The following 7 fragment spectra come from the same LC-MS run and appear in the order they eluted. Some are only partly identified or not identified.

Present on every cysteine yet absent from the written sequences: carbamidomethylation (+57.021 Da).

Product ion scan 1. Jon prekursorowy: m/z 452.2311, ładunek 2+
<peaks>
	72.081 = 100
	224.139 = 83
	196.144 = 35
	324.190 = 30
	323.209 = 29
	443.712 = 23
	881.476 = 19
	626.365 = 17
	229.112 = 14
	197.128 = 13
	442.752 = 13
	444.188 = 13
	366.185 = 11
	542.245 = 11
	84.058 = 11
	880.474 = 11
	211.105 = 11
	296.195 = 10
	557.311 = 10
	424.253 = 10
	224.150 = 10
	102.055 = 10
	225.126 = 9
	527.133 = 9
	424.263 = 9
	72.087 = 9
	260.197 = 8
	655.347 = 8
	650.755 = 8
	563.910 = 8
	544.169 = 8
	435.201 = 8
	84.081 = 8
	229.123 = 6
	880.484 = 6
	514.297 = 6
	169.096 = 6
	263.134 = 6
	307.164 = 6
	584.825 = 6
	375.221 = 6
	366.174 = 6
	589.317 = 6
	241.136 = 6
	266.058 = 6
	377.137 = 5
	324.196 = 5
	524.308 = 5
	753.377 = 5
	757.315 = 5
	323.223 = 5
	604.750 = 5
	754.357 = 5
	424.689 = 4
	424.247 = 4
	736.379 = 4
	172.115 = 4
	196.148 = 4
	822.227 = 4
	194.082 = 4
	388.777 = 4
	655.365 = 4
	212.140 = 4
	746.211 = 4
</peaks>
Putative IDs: no confident match

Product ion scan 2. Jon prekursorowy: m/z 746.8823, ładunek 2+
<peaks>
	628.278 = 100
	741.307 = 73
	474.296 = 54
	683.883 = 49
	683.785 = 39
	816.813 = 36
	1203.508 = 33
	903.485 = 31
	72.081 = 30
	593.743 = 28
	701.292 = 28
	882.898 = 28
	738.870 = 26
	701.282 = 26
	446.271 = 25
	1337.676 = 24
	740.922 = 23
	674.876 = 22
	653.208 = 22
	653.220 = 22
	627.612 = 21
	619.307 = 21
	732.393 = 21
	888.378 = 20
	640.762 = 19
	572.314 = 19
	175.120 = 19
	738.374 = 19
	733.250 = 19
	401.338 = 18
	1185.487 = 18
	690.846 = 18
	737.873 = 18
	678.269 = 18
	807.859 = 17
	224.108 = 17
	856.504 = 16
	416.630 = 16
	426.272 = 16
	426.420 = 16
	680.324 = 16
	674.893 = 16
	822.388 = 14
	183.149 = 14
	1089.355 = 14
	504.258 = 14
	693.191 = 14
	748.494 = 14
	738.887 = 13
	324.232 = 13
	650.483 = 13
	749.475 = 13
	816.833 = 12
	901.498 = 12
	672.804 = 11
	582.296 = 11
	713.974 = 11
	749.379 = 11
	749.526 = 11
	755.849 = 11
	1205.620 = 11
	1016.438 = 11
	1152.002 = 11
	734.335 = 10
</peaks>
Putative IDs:
1. IPIEDGSGEVVLSR plus a sodium ion in place of a proton (+21.982 Da), site not determined (25%)
Ion assignments: imm V = 72.081; y_1 = 175.120; a_2 = 183.149; b_3 = 324.232; y_4 = 474.296; b_7 = 734.335; parent-H2O++ = 737.873; parent-NH3++ = 738.374; parent-NH3++ isotope = 738.870; y_9 = 903.485

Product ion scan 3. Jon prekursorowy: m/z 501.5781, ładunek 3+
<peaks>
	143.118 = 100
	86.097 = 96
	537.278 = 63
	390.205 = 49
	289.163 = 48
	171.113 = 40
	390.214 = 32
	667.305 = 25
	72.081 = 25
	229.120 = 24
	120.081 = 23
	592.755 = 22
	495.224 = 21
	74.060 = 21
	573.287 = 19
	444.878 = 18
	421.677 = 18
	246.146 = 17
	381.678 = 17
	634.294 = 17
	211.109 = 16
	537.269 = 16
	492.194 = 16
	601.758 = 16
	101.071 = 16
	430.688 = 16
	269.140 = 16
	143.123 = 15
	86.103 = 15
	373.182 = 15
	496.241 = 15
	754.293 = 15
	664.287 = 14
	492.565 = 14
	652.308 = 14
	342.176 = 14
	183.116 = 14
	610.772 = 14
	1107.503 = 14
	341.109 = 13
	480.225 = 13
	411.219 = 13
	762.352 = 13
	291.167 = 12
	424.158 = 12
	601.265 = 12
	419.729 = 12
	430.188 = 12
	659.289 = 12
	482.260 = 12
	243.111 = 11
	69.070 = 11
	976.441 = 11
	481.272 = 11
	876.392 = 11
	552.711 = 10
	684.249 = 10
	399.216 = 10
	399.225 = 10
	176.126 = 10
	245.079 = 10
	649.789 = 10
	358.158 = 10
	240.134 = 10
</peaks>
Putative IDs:
1. GLIDEVNQD[Dehydrated]FTNR (85%)
Formula: C64H99N19O23
Intensity explained: 55%
Ion assignments: imm V = 72.081; imm T = 74.060; imm L/I = 86.097; imm Q = 101.071; imm F = 120.081; a_2 = 143.118; b_2 = 171.113; internal ID = 229.120; internal NQ = 243.111; y_4++ = 269.140; y_2 = 289.163; internal VNQ = 342.176; internal IDE = 358.158; y_3-NH3 = 373.182; y_6++ = 381.678; y_3 = 390.205; b_4 = 399.225; y_7-NH3++ = 430.188; y_11+++ = 444.878; y_4 = 537.278; y_10-H2O++ = 601.265; y_10-NH3++ = 601.758; y_5 = 634.294; y_6 = 762.352; y_7 = 876.392

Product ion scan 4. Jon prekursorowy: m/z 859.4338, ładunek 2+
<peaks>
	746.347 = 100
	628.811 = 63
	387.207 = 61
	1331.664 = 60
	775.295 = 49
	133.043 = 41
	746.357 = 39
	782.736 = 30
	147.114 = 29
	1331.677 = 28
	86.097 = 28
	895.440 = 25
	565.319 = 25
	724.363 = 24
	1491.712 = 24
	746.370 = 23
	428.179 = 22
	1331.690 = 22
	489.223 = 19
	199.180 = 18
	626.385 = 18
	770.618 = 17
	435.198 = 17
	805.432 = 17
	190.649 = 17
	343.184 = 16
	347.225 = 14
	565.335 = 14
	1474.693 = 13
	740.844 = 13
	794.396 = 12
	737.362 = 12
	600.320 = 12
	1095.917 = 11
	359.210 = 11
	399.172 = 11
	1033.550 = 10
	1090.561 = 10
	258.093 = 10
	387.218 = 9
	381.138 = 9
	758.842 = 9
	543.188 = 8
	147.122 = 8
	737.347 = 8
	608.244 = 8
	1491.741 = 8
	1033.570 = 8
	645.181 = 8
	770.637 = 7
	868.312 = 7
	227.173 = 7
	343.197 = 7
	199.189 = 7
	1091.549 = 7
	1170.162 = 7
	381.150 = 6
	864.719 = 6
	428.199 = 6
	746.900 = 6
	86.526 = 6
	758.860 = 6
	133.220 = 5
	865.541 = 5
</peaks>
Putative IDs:
1. LLCPSGGEVSEELSLK (75%)
Ion assignments: imm L/I = 86.097; imm C(cam) = 133.043; y_1 = 147.114; a_2 = 199.180; b_2 = 227.173; y_3 = 347.225; a_3 = 359.210; b_3 = 387.207; internal PSGGE = 428.179; y_14-H2O++ = 737.347; y_14++ = 746.357; y_15-NH3++ = 794.396; y_7 = 805.432; b_9-H2O = 895.440; y_9 = 1033.550; y_10 = 1090.561; y_13 = 1331.664; y_14-NH3 = 1474.693; y_14 = 1491.712

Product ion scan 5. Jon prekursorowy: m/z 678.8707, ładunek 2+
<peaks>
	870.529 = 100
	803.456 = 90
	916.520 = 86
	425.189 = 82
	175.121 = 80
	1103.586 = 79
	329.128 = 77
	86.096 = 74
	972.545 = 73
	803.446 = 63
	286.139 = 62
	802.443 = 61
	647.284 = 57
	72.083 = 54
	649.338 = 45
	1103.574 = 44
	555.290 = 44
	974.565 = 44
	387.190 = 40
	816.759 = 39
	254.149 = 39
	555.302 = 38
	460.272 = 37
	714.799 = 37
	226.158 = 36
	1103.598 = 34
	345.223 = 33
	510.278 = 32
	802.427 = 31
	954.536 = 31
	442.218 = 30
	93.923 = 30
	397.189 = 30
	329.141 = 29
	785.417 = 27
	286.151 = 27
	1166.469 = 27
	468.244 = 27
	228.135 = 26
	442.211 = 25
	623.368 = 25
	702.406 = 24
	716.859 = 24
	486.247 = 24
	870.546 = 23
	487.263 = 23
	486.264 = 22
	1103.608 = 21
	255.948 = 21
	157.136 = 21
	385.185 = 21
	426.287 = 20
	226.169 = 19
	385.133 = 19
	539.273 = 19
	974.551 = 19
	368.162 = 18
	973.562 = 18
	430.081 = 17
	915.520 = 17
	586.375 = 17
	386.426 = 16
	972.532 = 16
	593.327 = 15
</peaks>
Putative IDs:
1. [Delta:H(2)C(2)]-LNMGITDLQGLR (85%)
Intensity explained: 34%
Ion assignments: imm L/I = 86.096; y_1 = 175.121; a_2 = 226.158; b_2 = 254.149; y_3 = 345.223; b_3-NH3 = 368.162; b_3 = 385.185; b_4-NH3 = 425.189; b_4 = 442.211; b_5 = 555.302; y_5 = 586.375; y_7-NH3 = 785.417; y_7 = 802.443; y_7 isotope = 803.446; y_8 = 915.520; y_9-H2O = 954.536; y_9 = 972.545; y_10 = 1103.586

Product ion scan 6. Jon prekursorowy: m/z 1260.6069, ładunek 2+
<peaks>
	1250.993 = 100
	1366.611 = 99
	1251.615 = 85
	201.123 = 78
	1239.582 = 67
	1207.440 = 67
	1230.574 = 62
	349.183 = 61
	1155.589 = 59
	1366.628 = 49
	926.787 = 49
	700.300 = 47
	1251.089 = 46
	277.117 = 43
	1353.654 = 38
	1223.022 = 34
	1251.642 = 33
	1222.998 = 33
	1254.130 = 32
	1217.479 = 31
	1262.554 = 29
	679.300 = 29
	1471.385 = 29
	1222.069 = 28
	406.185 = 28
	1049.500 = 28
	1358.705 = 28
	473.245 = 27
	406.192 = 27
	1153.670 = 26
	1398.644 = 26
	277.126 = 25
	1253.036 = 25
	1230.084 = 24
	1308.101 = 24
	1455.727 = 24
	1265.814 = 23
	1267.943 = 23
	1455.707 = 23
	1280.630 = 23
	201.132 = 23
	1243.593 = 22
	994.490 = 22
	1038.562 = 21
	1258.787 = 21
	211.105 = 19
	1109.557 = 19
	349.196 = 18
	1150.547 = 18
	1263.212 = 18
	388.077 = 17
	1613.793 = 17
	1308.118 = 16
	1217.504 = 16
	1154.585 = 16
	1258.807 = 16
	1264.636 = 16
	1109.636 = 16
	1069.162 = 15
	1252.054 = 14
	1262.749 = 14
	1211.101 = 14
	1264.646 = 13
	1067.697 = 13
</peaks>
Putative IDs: unknown

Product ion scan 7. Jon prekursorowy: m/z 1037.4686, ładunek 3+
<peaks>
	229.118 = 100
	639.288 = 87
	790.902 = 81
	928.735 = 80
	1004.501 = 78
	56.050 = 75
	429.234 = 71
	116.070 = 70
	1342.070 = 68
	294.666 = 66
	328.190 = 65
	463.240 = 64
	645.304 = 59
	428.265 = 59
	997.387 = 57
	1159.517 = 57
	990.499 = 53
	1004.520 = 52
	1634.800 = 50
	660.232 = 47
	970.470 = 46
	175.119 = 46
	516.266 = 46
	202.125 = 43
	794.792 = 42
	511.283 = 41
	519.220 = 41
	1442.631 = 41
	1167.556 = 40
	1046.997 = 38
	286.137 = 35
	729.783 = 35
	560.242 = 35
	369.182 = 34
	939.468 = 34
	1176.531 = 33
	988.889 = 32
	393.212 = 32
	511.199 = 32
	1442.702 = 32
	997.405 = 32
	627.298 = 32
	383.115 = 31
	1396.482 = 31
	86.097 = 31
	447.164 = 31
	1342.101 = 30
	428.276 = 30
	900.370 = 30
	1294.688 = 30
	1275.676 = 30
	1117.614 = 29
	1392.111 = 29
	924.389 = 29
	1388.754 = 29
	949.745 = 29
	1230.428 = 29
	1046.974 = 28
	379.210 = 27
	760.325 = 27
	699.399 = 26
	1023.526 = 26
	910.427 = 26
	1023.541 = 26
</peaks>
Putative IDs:
1. EVVTSEDGSDCPEAMDLGTLSGIGT[Dehydrated]LDGFR (15%)
2. EVVTSEDGSDCPEAMDLGTLS[Dehydrated]GIGTLDGFR (15%)
3. EVVTSEDGSDCPEAMDLGTLSGIGTLD[Dehydrated]GFR (10%)
The site of the modification is ambiguous.
Ion assignments under the best match: imm L/I = 86.097; y_1 = 175.119; b_2 = 229.118; internal DLG = 286.137; b_3 = 328.190; y_3 = 379.210; b_4 = 429.234; b_5 = 516.266; b_6-H2O = 627.298; b_6 = 645.304; b_7 = 760.325; y_10 = 1004.520; y_11 = 1117.614; y_13 = 1275.676; y_14 = 1388.754; y_27++ = 1392.111; y_16 = 1634.800

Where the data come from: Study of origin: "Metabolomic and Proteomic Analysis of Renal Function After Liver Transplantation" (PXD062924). This one is from Homo sapiens. Sample details: run type: pooled QC; method: iterative MS/MS, 8 µl injection, HSA/immunoglobulin depleted. Digested with trypsin. Fragmentation type: CID.